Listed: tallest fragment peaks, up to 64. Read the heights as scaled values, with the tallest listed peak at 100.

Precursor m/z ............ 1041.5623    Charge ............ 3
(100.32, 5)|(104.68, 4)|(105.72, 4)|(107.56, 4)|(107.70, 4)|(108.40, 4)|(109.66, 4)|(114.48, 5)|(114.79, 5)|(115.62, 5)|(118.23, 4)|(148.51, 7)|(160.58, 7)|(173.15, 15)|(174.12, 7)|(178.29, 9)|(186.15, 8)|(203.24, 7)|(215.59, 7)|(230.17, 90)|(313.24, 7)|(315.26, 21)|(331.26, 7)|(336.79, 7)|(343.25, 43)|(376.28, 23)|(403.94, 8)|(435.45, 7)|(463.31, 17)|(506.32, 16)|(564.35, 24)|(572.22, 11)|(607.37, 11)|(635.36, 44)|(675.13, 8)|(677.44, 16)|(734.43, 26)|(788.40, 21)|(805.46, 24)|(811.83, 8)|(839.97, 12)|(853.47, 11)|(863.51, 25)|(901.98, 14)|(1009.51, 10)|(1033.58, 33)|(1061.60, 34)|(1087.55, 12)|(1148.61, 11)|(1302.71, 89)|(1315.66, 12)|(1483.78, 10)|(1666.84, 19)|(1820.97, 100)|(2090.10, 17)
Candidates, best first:
  [TMT6plex]-LYEVAIDGK[TMT6plex]EEDPGSPTGELTSK[TMT6plex] - 99%
Theoretical neutral mass: 3121.6639 Da
Share of listed intensity explained: 70%
Species: Canis lupus
Observed mass: 3121.665 Da
Residues the ladder does not order: I6-D7, G8-E11, P13-S15, P16-T17, G18-E19
Fragment assignments:
376.28  y1
463.31  y2
564.35  y3
677.44  y4
863.51  y6
1061.60  y8
1302.71  y11
2090.10  y16
343.25  b1
506.32  b2
635.36  b3
734.43  b4
805.46  b5
1033.58  b7
853.47  b11++
1820.97  b12
901.98  b12-H2O++
315.26  a1
607.37  a3
230.17  cleaved tag

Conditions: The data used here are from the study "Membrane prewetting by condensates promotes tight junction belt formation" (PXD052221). Source organism: Canis lupus familiaris. Conditions of this sample: strain: MDCK-II. The proteins underwent trypsin digestion. What were the spectra measured on? Orbitrap Fusion Lumos.